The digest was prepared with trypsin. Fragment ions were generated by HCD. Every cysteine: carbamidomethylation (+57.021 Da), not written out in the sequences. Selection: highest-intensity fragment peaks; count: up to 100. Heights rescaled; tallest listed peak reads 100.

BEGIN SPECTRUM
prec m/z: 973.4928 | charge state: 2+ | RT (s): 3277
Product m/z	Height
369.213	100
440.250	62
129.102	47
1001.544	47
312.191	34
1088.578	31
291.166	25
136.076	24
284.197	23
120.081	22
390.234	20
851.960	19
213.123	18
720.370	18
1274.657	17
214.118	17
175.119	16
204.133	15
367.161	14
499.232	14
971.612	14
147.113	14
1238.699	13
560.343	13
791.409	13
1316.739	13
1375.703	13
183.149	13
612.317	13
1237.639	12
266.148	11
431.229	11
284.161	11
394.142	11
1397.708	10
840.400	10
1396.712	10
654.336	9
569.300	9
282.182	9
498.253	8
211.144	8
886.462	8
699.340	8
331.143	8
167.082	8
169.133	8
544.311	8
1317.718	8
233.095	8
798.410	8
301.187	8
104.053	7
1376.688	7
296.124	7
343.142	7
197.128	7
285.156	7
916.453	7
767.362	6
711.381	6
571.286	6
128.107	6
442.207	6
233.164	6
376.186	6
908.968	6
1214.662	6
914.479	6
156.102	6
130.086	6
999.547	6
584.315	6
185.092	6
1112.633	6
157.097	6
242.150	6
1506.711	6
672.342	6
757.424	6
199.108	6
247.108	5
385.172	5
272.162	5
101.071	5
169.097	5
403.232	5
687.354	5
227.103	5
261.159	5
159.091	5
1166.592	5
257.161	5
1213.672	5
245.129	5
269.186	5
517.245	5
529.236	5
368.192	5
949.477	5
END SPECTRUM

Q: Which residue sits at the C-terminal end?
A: K, that is, lysine.

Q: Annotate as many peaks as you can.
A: 147.113 y(1) +K, 204.133 y(2) +G, 291.166 y(3) +S, 390.234 y(4) +V, 560.343 y(6) +GI, 720.370 y(7) +C, 791.409 y(8) +A, 1001.544 y(10) +PL, 1088.578 y(11) +S, 1274.657 y(12) +W, 1375.703 y(13) +T, 156.102 b(1) +[Acetyl]-I, 213.123 b(2) +G, 312.191 b(3) +V, 369.213 b(4) +G, 440.250 b(5) +A, 571.286 b(6) +M, 672.342 b(7) +T, 129.102 y(1)-H2O, 130.086 y(1)-NH3, 840.400 b(8)-H2O, 128.107 a(1), 284.197 a(3), 157.097 GV internal, 167.082 SP-H2O internal, 183.149 PL-CO internal, 185.092 SP internal, 211.144 PL internal, 214.118 GVG internal, 233.095 MT internal, 282.182 PLA internal, 285.156 GVGA internal, 331.143 CGI internal, 499.232 PLACG internal, 612.317 PLACGI internal, 104.053 imm(M), 159.091 imm(W)

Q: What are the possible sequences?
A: [Acetyl]-IGVGAMTWSPLACGIVSGK
ID confidence: near certain, 99%
Other candidates: none found